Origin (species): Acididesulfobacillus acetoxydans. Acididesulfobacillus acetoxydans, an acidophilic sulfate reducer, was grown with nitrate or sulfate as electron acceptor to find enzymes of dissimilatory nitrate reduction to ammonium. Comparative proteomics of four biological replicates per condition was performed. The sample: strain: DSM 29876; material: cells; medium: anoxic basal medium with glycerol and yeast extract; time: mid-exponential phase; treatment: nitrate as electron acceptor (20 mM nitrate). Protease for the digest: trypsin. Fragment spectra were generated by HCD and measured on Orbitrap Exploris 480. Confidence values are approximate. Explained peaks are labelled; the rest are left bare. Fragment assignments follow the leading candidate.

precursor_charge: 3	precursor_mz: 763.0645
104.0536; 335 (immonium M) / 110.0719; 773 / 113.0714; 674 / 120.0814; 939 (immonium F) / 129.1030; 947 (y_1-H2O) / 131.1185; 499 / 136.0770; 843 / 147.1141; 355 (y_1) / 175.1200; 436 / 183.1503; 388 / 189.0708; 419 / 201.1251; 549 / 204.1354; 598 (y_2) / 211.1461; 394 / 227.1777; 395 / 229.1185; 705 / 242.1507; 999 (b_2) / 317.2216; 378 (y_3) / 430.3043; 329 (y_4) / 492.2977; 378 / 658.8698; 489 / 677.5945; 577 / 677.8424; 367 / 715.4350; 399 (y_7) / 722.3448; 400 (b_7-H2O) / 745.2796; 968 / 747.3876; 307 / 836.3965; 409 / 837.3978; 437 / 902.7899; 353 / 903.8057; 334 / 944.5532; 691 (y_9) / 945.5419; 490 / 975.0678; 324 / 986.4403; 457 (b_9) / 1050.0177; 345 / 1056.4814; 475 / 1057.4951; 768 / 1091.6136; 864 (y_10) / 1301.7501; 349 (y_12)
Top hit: LQPENSAMDPIFTQDAVILGK
Probability correct: 90%
Next best: none
Elemental formula: C101H163N25O33S; Theoretical neutral mass: 2286.1566 Da; Precursor mass error: +6.6 ppm; Backbone bonds with an ion: 9 of 20; Species: Acididesulfobacillus acetoxydans; Observed mass: 2286.172 Da; Order taken from the database: L1-Q2, P3-D9, P10-I11, T13-Q14, D15-V17